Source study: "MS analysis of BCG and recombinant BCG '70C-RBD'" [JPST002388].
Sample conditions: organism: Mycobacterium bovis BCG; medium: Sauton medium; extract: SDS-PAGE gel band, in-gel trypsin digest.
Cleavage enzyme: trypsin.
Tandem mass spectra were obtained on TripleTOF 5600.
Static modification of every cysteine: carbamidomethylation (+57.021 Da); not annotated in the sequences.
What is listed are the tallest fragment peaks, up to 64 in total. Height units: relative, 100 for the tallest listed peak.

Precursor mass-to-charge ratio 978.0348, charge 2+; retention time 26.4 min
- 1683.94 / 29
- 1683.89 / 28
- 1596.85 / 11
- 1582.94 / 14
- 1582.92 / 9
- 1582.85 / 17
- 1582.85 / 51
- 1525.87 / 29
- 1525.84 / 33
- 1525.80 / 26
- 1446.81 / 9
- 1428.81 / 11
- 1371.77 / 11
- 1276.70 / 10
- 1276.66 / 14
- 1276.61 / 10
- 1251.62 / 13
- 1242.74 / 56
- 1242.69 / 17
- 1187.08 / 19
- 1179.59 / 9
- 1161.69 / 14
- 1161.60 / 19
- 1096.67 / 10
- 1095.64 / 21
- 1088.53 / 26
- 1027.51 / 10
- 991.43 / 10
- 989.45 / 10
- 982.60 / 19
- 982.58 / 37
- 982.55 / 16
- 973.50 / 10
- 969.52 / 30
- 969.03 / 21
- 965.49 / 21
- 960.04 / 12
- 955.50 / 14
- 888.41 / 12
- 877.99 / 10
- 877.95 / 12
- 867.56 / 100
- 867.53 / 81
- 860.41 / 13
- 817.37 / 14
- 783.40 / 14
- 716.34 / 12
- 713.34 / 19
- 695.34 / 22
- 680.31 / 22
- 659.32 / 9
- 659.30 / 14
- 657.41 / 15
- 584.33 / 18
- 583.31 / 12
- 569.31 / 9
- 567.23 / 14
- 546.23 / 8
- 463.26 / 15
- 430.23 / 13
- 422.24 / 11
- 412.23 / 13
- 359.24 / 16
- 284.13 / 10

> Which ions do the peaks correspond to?
y3 = 359.24, b5 = 430.23, y7 = 657.41, b8-18 = 695.34, b8 = 713.34, b9 = 860.41, y9 = 867.53, y18^2 = 877.99, b10-18 = 955.50, prec-18^2 = 969.03, prec-17^2 = 969.52, b10 = 973.50, y10 = 982.58, b11 = 1088.53, y11 = 1095.64, y12 = 1242.74, y13 = 1371.77, y14 = 1428.81, b16 = 1525.80, y15 = 1525.84, y16 = 1582.85, b17 = 1596.85, y17 = 1683.89

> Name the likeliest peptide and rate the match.
VTATGPGEFLDPLGGLAALR
Probability: 99%

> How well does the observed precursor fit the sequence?
The calculated m/z equals 978.0335; accordingly, the error equals +1.4 ppm.

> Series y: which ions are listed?
y3, y7, y9, y10, y11, y12, y13, y14, y15, y16, y17 and y18.

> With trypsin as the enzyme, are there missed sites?
Missed sites: 0.